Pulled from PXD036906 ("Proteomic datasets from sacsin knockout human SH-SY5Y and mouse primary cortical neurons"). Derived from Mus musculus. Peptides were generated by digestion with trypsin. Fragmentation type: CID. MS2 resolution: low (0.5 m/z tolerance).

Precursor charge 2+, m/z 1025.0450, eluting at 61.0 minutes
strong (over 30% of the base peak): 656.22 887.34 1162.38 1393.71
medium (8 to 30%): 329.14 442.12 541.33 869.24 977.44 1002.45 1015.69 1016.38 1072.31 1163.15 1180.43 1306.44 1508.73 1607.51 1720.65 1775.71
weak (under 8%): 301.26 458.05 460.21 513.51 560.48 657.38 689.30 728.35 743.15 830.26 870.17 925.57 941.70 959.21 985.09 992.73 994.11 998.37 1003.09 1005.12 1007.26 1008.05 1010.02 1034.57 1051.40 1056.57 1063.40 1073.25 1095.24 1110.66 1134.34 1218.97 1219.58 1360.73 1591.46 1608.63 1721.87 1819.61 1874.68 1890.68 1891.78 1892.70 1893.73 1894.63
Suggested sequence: (+229.16)-VLVDSSFGQPTTQGEVR, 0.99
Calculated mass: 2048.0741 Da
Intensity explained: 74%
Neutral mass: 2048.075 Da
Residues whose order the peaks leave open: P10-T11, T12-Q13, G14-E15
Fragment annotation:
329.14: b1
442.12: b2
460.21: y4
541.33: b3
656.22: b4
657.38: b4 iso1
689.30: y6
743.15: b5
830.26: b6
869.24: y8-H2O
887.34: y8
959.21: b7-H2O
977.44: b7
998.37: y9-NH3
1034.57: b8
1072.31: y10
1073.25: y10 iso1
1162.38: b9
1219.58: y11
1306.44: y12
1360.73: b11
1393.71: y13
1508.73: y14
1607.51: y15
1608.63: y15 iso1
1720.65: y16
1775.71: b15
1874.68: b16